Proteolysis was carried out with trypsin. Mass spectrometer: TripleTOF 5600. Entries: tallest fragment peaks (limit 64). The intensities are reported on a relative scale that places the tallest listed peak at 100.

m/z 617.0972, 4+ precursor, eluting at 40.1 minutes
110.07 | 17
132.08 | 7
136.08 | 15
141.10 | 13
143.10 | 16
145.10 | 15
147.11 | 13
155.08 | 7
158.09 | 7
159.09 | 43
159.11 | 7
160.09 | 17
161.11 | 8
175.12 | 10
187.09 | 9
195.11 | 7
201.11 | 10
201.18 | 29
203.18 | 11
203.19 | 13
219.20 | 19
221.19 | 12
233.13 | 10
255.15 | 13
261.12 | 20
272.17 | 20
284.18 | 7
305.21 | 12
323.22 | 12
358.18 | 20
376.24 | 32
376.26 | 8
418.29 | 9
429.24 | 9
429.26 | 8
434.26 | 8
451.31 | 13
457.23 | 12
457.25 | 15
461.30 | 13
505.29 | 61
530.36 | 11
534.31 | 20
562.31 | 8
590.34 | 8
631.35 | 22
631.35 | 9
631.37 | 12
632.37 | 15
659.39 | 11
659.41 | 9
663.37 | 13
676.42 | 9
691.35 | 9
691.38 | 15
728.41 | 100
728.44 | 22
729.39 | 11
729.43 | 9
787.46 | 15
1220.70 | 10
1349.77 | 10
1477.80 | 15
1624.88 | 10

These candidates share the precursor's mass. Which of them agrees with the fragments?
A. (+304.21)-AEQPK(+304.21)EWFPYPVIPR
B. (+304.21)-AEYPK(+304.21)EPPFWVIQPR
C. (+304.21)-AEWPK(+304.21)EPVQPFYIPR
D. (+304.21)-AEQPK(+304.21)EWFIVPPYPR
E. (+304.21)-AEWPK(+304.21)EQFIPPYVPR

Best fit: E

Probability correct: 0.99
Matched peaks: 175.12 [y1] | 272.17 [y2] | 534.31 [y4] | 631.35 [y5] | 728.41 [y6] | 376.24 [b1] | 505.29 [b2] | 691.38 [b3] | 1349.77 [b6] | 1477.80 [b7] | 1624.88 [b8] | 158.09 [y1-17] | 255.15 [y2-17] | 663.37 [a3] | 195.11 [int. PP] | 261.12 [int. PY] | 358.18 [int. PPY] | 530.36 [int. PK(+304.21)] | 787.46 [int. PK(+304.21)EQ] | 136.08 [immonium Y] | 159.09 [immonium W] | 305.21 [cleaved tag]